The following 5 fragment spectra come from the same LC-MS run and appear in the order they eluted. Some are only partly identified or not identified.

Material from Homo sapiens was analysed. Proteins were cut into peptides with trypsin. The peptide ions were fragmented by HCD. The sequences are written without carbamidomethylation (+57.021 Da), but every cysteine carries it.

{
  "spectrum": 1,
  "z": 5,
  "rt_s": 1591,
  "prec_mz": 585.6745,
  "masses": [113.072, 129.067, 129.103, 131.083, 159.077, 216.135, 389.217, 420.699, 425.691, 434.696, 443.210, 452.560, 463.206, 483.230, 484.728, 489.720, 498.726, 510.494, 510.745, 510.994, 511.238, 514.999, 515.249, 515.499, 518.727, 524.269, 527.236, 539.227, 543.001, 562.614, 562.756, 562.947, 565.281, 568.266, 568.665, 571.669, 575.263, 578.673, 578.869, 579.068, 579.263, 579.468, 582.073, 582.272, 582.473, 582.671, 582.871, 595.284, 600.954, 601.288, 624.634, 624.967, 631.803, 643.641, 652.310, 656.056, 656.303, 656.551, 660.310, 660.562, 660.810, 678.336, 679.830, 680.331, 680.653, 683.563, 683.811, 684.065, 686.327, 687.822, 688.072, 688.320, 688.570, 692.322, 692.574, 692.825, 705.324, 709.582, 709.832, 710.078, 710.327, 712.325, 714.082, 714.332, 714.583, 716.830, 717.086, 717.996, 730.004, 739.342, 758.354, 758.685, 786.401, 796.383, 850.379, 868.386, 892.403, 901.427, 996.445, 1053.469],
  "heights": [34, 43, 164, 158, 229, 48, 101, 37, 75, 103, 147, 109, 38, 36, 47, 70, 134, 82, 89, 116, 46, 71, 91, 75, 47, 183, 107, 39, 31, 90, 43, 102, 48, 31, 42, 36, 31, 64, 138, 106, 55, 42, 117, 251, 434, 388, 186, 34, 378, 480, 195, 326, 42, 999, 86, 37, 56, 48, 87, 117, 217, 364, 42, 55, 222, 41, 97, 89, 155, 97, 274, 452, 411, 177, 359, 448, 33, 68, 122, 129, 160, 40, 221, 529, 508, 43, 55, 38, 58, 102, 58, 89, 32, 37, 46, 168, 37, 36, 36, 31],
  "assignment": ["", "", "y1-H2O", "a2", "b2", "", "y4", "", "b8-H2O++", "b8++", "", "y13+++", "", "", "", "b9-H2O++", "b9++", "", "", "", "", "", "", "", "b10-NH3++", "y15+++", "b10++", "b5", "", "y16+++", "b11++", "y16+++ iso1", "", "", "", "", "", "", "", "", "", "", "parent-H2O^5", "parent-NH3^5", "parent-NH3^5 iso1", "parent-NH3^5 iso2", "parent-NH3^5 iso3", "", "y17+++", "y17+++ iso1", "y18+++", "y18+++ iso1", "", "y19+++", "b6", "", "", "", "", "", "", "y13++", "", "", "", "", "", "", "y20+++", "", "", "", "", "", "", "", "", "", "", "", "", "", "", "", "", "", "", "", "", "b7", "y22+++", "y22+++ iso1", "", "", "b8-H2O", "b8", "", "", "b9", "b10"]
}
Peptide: ASQDHLSEQGADDSKPETDRVPGDGGQK (0.90)

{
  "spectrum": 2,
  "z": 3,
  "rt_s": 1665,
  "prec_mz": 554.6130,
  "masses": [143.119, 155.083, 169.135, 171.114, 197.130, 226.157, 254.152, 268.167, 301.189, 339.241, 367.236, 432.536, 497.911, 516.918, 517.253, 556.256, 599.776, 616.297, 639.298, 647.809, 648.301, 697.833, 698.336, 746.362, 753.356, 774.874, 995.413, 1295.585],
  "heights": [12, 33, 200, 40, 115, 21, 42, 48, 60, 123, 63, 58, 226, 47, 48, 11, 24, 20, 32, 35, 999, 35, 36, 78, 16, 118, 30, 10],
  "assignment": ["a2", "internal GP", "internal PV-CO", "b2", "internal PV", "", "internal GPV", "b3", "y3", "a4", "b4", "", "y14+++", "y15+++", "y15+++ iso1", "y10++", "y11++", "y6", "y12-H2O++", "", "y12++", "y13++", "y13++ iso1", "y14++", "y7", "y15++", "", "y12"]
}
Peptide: LGPVPSTQ[Deamidated]QHGEEPGK (0.50) or LGPVPSTQQ[Deamidated]HGEEPGK (0.45)
The peaks do not settle the modification site.

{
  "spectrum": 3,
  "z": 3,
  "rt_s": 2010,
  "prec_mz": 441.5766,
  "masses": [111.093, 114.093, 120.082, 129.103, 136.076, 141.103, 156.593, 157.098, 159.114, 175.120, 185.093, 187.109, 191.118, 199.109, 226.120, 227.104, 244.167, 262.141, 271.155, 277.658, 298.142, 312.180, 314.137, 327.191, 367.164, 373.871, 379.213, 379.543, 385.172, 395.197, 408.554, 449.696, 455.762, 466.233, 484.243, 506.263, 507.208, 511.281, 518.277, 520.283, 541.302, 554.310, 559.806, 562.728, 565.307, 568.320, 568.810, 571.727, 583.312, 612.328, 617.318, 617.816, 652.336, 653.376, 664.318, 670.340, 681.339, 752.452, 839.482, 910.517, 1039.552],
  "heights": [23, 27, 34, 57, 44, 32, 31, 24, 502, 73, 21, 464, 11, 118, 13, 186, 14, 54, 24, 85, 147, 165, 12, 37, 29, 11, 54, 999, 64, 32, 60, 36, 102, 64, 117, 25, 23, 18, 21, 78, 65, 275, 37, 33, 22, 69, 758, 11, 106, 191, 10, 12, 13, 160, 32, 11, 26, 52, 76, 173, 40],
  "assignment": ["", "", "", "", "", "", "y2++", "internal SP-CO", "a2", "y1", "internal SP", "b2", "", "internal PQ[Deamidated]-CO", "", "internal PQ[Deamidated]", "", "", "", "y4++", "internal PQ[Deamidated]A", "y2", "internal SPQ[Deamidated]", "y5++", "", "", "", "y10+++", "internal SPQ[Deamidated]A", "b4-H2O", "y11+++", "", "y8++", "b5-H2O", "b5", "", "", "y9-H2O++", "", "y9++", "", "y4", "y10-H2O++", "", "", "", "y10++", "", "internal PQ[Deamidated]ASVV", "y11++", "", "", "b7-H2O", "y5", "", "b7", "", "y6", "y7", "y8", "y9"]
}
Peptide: VSPQ[Deamidated]ASVVLEHR (0.99)

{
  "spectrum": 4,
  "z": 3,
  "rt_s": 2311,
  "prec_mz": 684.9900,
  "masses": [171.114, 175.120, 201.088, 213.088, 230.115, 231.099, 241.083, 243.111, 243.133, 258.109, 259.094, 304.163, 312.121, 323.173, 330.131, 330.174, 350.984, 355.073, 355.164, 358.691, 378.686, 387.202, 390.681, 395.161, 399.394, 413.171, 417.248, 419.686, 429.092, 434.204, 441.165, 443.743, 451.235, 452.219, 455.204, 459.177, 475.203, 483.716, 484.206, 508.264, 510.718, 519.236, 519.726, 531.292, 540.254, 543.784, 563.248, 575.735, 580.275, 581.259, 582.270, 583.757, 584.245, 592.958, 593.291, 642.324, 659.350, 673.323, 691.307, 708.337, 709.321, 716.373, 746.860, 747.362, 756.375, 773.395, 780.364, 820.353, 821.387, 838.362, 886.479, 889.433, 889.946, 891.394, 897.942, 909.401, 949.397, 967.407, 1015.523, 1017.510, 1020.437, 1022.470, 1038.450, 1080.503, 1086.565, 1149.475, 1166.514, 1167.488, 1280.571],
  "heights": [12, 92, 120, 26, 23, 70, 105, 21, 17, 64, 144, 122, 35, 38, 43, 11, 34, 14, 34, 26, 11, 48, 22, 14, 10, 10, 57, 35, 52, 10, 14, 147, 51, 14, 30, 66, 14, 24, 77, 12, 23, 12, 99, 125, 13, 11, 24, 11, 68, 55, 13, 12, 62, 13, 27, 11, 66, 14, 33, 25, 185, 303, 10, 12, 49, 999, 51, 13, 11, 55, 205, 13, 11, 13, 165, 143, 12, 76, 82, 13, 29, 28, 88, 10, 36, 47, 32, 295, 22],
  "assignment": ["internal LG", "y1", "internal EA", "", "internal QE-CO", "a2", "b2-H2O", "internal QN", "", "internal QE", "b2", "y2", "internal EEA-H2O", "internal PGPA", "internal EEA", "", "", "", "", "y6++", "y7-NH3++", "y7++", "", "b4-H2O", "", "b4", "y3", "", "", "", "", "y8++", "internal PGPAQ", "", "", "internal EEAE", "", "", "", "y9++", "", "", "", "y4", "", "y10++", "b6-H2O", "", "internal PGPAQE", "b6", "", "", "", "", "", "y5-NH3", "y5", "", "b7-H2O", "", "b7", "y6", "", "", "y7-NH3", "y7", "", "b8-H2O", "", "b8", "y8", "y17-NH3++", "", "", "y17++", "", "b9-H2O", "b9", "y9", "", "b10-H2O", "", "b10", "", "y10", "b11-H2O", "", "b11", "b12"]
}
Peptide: Q[Deamidated]EPGPAQEEAELGGQNLER (0.99)

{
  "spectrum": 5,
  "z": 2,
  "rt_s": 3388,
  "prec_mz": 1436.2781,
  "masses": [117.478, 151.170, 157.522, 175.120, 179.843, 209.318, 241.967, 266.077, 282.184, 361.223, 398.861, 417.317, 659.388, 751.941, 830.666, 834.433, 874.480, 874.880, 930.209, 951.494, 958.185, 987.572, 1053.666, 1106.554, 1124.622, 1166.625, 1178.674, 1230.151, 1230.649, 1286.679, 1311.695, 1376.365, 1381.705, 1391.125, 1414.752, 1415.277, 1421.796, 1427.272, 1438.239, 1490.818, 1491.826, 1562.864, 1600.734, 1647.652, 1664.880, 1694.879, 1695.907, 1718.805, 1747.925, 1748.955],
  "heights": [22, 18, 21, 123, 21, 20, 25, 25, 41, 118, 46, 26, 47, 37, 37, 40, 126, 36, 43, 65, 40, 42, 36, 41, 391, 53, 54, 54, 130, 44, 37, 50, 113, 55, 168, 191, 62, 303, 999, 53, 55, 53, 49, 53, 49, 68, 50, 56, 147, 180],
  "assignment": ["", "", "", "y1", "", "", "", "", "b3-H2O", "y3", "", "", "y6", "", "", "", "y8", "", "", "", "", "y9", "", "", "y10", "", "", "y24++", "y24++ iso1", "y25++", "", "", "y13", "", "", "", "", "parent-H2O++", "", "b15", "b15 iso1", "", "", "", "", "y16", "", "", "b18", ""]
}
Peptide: VTVIGAGVTLHEALEAADHLSQQGISVR (0.90)